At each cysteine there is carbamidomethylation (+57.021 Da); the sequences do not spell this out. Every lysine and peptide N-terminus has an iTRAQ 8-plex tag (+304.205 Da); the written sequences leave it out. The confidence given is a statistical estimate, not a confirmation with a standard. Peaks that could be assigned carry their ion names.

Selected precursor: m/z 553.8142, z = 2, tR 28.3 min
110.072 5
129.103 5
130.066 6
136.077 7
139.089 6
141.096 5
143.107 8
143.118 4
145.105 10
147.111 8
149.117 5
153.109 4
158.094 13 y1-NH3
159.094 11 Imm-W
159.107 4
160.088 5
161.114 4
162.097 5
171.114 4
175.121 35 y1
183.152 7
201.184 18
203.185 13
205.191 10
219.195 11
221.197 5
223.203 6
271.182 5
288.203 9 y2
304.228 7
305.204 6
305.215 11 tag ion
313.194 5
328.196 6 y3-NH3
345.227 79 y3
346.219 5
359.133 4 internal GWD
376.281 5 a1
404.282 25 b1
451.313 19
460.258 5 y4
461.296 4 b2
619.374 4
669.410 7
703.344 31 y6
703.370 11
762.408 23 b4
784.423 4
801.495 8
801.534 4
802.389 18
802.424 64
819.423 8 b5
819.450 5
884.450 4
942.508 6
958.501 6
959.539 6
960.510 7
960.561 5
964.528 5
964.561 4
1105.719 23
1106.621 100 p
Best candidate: VGWDGLR [0.99]
Mods: only the fixed ones; Formula: C43[13C]7H79N14[15N]O13; Backbone bonds with an ion: 6 of 6; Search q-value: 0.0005; Protein: Tenascin C (TNC, A0ABI7X4E5); Position in protein: 1085-1091; Protein's organism: Felis catus; Measured neutral mass: 1105.614 Da

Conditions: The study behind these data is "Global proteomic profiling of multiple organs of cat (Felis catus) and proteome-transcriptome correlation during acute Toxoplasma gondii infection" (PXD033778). Species of origin: Felis catus. Experimental condition: time: 7 days post-infection. The proteins underwent trypsin digestion. Instrument of acquisition: TripleTOF 5600.